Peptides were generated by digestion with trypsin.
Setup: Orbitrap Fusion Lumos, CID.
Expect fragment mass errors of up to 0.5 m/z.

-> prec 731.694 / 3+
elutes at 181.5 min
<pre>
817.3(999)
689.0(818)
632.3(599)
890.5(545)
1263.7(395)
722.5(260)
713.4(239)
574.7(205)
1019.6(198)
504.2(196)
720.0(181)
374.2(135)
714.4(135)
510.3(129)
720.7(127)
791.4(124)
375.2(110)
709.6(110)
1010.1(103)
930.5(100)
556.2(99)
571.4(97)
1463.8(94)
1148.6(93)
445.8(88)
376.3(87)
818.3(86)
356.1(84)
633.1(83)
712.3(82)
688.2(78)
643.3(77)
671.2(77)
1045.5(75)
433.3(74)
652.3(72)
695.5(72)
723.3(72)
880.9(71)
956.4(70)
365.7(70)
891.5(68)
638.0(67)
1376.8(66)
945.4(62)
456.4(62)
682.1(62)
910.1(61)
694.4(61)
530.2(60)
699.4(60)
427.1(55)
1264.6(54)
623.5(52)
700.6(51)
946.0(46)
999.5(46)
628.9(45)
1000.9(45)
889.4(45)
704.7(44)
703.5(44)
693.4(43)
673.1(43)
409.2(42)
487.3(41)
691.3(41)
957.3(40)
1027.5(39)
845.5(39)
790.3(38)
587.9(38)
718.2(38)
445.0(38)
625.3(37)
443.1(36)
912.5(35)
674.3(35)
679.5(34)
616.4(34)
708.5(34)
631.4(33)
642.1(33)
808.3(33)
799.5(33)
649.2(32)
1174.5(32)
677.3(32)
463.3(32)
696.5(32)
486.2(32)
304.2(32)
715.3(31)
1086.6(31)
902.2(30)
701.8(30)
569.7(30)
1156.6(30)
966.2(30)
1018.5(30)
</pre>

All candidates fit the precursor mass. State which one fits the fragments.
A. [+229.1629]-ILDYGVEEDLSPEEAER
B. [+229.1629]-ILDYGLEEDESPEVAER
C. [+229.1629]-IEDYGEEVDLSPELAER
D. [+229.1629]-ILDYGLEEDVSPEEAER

A
Matched fragment ions of the b and y series: 22 for A, 7 for B, 6 for C and 13 for D.

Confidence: 0.99
Peak labels: 304.2: y2; 375.2: y3; 504.2: y4; 817.3: y7; 930.5: y8; 1045.5: y9; 1174.5: y10; 587.9: y10(2+); 652.3: y11(2+); 456.4: b2; 571.4: b3; 791.4: b5; 890.5: b6; 445.8: b6(2+); 1019.6: b7; 510.3: b7(2+); 1148.6: b8; 574.7: b8(2+); 1263.7: b9; 632.3: b9(2+); 1376.8: b10; 689.0: b10(2+); 1463.8: b11; 845.5: b13(2+); 1010.1: b16(2+); 486.2: y4-H2O; 712.3: y6-H2O; 713.4: y6-NH3; 1027.5: y9-H2O; 714.4: y6-NH3 M+1; 818.3: y7 M+1; 891.5: b6 M+1; 1264.6: b9 M+1